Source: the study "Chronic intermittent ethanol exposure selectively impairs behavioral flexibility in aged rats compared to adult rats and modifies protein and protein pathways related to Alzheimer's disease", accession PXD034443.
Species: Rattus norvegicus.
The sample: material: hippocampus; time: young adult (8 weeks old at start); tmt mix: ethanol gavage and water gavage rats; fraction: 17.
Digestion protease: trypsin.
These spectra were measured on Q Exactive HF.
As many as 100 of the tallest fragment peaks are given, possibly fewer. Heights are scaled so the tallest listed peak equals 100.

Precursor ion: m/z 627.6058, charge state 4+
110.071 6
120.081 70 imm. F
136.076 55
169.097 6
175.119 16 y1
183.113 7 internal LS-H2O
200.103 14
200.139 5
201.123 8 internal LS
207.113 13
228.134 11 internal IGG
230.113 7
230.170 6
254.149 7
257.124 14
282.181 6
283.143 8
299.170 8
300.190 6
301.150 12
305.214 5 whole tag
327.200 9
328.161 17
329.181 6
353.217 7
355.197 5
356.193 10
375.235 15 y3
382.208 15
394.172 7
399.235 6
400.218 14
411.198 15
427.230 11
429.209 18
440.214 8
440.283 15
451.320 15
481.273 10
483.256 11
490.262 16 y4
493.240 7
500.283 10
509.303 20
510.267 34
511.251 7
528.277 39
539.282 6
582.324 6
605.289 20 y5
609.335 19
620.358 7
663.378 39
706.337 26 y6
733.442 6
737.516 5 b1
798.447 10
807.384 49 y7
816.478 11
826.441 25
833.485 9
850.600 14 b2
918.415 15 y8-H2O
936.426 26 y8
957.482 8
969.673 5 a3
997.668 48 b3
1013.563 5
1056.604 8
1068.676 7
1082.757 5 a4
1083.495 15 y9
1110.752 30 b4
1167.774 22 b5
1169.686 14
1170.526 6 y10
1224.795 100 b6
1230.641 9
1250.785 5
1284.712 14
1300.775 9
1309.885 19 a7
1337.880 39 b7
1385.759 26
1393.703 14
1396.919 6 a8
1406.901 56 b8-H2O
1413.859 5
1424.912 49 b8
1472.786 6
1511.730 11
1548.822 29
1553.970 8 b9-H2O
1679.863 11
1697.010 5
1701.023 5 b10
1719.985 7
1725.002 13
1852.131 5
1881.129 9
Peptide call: (tmtpro)-K(tmtpro)LFIGGLSFETTDDSLR
P(correct): 99%
Intensity explained: 46%
Precursor neutral mass: 2506.394 Da
Order not fixed by the main ion series: S15-L16